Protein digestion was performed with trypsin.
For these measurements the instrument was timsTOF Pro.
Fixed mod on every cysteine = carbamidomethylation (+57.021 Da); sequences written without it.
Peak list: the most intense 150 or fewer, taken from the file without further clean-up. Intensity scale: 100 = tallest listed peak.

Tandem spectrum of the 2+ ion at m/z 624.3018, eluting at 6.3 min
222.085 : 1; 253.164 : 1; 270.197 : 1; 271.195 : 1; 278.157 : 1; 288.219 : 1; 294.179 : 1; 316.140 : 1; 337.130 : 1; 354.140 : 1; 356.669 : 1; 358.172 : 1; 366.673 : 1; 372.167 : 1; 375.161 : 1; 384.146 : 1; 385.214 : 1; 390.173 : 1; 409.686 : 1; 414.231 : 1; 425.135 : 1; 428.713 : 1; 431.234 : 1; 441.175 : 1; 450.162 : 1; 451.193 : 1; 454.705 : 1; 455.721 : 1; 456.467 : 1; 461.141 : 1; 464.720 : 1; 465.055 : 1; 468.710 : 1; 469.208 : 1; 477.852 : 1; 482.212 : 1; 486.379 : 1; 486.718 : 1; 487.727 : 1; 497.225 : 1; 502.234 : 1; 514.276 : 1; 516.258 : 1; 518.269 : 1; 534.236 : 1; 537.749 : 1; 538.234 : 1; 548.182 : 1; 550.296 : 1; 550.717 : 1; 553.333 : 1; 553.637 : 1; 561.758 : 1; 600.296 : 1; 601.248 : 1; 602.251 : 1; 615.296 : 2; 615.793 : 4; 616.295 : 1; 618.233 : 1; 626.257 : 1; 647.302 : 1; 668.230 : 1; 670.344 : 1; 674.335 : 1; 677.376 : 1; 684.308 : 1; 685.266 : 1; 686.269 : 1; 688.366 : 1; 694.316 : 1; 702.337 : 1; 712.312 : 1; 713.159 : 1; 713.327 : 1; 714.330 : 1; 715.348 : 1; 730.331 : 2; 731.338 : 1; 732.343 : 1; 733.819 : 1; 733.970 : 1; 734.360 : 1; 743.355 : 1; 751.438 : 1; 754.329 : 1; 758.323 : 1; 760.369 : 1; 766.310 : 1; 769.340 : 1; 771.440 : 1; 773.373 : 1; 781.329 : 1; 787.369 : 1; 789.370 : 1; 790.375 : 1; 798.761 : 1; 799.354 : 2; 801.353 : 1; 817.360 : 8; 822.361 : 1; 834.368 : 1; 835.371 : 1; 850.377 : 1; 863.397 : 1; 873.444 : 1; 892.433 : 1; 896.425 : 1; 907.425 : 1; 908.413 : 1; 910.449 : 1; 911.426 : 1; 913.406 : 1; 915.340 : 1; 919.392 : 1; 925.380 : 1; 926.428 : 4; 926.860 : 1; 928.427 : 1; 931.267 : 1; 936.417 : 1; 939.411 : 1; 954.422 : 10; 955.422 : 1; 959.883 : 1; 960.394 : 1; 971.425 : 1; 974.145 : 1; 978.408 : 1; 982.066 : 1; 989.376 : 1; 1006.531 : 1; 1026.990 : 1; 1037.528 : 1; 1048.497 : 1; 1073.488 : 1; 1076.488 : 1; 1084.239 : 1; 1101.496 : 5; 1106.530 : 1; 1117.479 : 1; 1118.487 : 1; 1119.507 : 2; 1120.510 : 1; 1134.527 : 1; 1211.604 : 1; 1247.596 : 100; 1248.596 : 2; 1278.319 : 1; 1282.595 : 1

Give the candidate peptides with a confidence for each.
- IRDESESHFK | 99%

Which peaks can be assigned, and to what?
1247.596: precursor; 954.422: b8; 817.360: b7; 1101.496: b9; 926.428: a8; 730.331: b6; 615.296: precursor-H2O++; 799.354: b7-H2O; 1248.596: precursor isotope; 789.370: a7; 702.337: a6; 294.179: y2; 978.408: y8; 1073.488: a9; 518.269: y4; 431.234: y3; 468.710: b8-H2O++; 790.375: a7 isotope; 1117.479: y9-NH3; 253.164: b2-NH3; 955.422: b8 isotope; 960.394: y8-H2O; 354.140: internal-ESH; 385.214: b3; 731.338: b6 isotope; 372.167: internal-SHF; 936.417: b8-H2O

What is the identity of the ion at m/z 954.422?
Identity of m/z 954.422: b8 - the first 8 residues (IRDESESH), charge 1+.

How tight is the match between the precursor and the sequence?
By calculation the m/z is 624.3044, which means an error of -4.1 ppm.

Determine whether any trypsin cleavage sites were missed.
Missed cleavages: 1; C-terminal to R2.

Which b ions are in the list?
b3, b6, b7, b8 and b9.